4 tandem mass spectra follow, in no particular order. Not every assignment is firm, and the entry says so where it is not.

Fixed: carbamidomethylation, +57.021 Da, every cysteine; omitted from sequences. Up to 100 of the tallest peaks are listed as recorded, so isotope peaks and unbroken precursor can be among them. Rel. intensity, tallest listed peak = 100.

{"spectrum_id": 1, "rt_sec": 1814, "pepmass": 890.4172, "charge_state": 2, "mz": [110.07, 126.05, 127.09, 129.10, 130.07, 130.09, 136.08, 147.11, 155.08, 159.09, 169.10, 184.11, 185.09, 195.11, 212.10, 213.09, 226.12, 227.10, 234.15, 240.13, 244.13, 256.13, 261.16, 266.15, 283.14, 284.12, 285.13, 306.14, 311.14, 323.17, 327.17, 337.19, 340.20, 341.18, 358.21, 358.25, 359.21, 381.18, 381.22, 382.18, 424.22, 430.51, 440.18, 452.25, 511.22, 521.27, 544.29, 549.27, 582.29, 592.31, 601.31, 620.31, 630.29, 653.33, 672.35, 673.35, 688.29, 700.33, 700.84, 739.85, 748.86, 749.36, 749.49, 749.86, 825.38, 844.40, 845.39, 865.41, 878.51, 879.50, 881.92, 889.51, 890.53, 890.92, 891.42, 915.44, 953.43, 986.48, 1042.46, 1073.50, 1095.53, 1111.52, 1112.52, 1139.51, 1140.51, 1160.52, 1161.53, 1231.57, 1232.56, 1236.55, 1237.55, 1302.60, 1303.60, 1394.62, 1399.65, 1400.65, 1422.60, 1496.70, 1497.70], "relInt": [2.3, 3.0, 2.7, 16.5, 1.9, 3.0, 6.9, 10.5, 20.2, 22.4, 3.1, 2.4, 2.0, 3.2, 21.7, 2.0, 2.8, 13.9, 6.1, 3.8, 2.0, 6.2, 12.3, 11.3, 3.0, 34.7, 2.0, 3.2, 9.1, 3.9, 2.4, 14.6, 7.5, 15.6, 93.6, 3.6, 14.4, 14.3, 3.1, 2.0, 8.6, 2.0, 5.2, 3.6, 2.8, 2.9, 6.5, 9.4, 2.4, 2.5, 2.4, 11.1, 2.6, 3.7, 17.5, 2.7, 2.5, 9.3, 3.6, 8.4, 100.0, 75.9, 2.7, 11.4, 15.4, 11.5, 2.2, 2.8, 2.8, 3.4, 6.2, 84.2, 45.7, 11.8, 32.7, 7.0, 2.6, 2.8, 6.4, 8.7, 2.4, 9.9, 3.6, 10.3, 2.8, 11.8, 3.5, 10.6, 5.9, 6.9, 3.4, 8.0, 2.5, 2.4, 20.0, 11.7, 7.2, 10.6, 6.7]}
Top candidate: PGEPPAASSAAGDAGWPNK - 99%
Peaks accounted for: 127.09: a2, 129.10: y1-H2O, 130.09: y1-NH3, 147.11: y1, 155.08: b2, 159.09: immonium W, 169.10: internal PA, 184.11: internal PN-CO, 195.11: internal PP, 212.10: internal PN, 227.10: internal EP, 240.13: internal PAA, 244.13: y2-NH3, 256.13: a3, 261.16: y2, 266.15: internal PPA, 284.12: b3, 285.13: b3 iso1, 327.17: internal PAAS, 337.19: internal PPAA, 340.20: y3-H2O, 341.18: y3-NH3, 358.21: y3, 359.21: y3 iso1, 381.18: b4, 382.18: b4 iso1, 424.22: internal PPAAS, 521.27: a6, 544.29: y4, 549.27: b6, 601.31: y5, 620.31: b7, 672.35: y6, 673.35: y6 iso1, 700.33: y15++, 739.85: y16-H2O++, 748.86: y16++, 749.36: y16++ iso1, 749.86: y16++ iso2, 844.40: y8, 845.39: y8 iso1, 865.41: b10, 915.44: y9, 986.48: y10, 1073.50: y11, 1160.52: y12, 1161.53: y12 iso1, 1231.57: y13, 1232.56: y13 iso1, 1236.55: b15, 1237.55: b15 iso1, 1302.60: y14, 1303.60: y14 iso1, 1394.62: a16, 1399.65: y15, 1400.65: y15 iso1, 1422.60: b16, 1496.70: y16, 1497.70: y16 iso1

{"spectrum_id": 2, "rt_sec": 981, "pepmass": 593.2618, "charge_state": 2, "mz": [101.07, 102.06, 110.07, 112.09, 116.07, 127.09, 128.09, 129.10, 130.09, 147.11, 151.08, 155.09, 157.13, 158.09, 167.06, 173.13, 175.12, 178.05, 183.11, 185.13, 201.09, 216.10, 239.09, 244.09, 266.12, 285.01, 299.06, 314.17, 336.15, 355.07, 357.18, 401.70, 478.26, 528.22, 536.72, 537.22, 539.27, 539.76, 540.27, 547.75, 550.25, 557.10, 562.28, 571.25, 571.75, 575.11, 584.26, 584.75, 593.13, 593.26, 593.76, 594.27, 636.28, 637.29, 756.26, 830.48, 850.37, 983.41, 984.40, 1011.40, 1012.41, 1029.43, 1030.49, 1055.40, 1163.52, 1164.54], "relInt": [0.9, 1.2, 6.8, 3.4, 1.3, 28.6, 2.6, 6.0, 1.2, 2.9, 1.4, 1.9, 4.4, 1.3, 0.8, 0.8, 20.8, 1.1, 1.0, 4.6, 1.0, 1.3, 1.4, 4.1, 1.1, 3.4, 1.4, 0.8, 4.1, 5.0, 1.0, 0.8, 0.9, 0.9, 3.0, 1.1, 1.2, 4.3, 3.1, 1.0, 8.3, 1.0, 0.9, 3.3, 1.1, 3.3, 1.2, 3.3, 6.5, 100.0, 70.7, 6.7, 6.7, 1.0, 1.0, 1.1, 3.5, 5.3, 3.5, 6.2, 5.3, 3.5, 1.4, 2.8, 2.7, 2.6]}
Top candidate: IAEVDCTAER, carrying a sodium ion in place of a proton (+21.982 Da) at an undetermined site - 90%
Peaks accounted for: 102.06: immonium E, 112.09: immonium R-NH3, 157.13: a2, 158.09: y1-NH3, 175.12: y1, 185.13: b2, 336.15: b3, 536.72: y9++, 537.22: y9++ iso1, 550.25: b5, 584.26: precursor-H2O++, 584.75: precursor-NH3++, 593.26: precursor++, 593.76: precursor++ iso1, 594.27: precursor++ iso2, 636.28: y5, 637.29: y5 iso1, 850.37: y7, 983.41: a9, 1011.40: b9, 1012.41: b9 iso1, 1055.40: y9-NH3

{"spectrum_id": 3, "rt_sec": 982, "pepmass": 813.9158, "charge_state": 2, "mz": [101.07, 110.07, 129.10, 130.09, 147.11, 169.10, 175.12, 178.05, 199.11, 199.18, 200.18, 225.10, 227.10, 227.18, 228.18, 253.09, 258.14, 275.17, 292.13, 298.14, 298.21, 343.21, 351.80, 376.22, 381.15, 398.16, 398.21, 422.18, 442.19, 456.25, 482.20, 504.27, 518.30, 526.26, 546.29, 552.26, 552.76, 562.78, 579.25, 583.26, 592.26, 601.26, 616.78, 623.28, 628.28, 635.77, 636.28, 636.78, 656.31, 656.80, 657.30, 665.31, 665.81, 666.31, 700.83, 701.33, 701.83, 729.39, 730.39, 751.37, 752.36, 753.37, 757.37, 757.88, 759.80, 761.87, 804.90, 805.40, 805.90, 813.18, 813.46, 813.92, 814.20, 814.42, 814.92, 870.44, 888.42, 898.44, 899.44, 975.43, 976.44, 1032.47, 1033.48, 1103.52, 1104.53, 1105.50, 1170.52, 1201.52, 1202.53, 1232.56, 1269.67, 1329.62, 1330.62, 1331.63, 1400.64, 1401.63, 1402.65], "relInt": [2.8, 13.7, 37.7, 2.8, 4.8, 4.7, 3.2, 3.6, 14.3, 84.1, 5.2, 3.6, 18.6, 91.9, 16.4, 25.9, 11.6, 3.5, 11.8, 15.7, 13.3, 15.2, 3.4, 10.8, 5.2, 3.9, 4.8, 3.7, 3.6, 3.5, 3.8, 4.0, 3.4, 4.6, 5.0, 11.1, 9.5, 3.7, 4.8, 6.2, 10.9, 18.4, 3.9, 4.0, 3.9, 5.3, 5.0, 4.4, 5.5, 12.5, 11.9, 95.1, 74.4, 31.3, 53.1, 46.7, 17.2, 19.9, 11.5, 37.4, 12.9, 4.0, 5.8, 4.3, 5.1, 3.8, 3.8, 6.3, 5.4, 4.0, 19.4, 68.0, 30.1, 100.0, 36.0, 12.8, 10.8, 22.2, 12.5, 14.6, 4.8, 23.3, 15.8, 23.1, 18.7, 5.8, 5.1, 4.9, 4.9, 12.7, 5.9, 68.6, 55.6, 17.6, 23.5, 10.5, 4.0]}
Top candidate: unidentified

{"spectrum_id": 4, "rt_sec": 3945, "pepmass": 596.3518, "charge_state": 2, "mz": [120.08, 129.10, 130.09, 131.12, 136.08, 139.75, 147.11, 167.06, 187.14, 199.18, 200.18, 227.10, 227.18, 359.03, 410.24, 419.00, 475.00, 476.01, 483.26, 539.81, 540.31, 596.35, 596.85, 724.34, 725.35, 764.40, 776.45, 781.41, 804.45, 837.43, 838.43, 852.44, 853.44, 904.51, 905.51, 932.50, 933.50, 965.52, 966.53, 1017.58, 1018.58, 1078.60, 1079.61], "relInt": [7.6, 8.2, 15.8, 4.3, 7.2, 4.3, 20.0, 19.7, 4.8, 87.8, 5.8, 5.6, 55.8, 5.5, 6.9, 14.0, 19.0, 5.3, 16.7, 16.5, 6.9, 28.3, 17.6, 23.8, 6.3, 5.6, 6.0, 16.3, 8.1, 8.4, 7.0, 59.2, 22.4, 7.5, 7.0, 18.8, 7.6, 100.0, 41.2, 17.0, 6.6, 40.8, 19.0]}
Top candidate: ILLAELEQLK + a sodium ion in place of a proton (+21.982 Da) (site open) - 90%
Peaks accounted for: 129.10: y1-H2O, 130.09: y1-NH3, 147.11: y1, 199.18: a2, 200.18: a2 iso1, 227.18: b2, 483.26: y8++, 539.81: y9++, 540.31: y9++ iso1, 776.45: a7, 781.41: y6, 804.45: b7, 852.44: y7, 853.44: y7 iso1, 904.51: a8, 905.51: a8 iso1, 932.50: b8, 933.50: b8 iso1, 965.52: y8, 966.53: y8 iso1, 1078.60: y9, 1079.61: y9 iso1

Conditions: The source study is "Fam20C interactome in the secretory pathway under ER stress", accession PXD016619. Sample organism: Homo sapiens. The study asks how the secretory pathway kinase Fam20C acts during ER stress. HepG2 cells expressing FLAG-tagged Fam20C were treated with DMSO or thapsigargin, and Fam20C-interacting proteins were immunoprecipitated and identified by LC-MS/MS. PDI immunoprecipitates were also analysed to map phosphorylation sites. Conditions of this sample: strain: HepG2; material: cells; genotype: FLAG-tagged Fam20C overexpression; extract: anti-FLAG immunoprecipitation, in-gel digest. Cleaved with trypsin. The instrument in this experiment was Q Exactive; ions were fragmented by HCD.